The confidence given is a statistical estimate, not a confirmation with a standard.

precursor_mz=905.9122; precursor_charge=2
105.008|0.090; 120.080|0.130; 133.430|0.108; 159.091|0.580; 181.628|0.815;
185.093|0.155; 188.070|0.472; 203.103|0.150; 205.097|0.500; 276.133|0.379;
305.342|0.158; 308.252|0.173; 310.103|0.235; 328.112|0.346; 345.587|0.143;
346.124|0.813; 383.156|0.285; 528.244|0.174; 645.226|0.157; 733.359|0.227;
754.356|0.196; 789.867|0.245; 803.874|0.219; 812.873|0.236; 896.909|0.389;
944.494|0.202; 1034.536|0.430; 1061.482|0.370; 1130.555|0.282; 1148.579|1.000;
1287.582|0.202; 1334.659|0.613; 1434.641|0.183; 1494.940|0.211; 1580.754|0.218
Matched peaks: 205.097 [y1], 276.133 [y2], 1034.536 [y8], 1148.579 [y9], 1334.659 [y10], 733.359 [y11 2+], 346.124 [b3], 1061.482 [b8], 1287.582 [b10], 1434.641 [b11], 803.874 [b13 2+], 1130.555 [y9-H2O], 328.112 [b3-H2O], 645.226 [b5-H2O], 203.103 [a2], 896.909 [precursor-H2O 2+], 120.080 [imm F], 159.091 [imm W]
Peptide matches:
1) ETDMWNKRPEFTAW | 99%
Modified residues: none
Precursor mass error: -2.5 ppm
Backbone bonds with an ion: 9 of 13
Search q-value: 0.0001
Order taken from the database: E1-D3, K7-R8, P9-E10

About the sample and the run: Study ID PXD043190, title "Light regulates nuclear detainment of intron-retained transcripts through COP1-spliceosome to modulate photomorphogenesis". The sample was prepared from Arabidopsis thaliana. Digestion: trypsin. Fragment spectra were generated by HCD and measured on Orbitrap Fusion.